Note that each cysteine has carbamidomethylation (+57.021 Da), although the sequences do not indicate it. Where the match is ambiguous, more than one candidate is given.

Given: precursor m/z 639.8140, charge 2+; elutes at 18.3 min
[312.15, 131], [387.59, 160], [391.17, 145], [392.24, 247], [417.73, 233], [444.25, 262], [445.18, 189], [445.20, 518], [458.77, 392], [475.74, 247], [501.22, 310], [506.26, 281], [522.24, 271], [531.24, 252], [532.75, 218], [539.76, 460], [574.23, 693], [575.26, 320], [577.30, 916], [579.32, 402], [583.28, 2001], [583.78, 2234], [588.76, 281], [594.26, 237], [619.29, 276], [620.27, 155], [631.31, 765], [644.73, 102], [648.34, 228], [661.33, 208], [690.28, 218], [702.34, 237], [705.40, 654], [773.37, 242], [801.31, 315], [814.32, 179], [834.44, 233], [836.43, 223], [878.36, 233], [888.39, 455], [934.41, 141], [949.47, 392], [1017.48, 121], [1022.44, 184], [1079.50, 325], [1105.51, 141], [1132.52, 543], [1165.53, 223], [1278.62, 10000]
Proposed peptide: ISEDEKADMLK [very high]
PTMs: none
Molecular formula: C53H91N13O21S
Calculated monoisotopic mass: 1277.6173 Da
Precursor error: -3.0 ppm
Matched intensity: 77%
Backbone bonds with an ion: 9 of 10
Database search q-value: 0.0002
From protein: Glycosyltransferase (CCNA_01065, A0A0H3C5G2)
Neutral mass: 1277.613 Da
Cleavage: one end was not made by the enzyme
Fragment matches: 506.26 is y_4, 577.30 is y_5, 705.40 is y_6, 834.44 is y_7, 417.73 is y_7^2, 949.47 is y_8, 539.76 is y_9^2, 1165.53 is y_10, 583.28 is y_10^2, 445.20 is b_4, 574.23 is b_5, 702.34 is b_6, 773.37 is b_7, 888.39 is b_8, 1132.52 is b_10, 531.24 is y_9-NH3^2, 312.15 is b_3-H2O, 501.22 is b_9-H2O^2, 631.31 is precursor-NH3^2, 1278.62 is precursor, 583.78 is y_10^2 13C

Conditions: Biological source: Caulobacter vibrioides NA1000. Recorded for this sample: strain: NA1000; medium: PYE. Proteolysis: trypsin. Acquired on timsTOF Pro.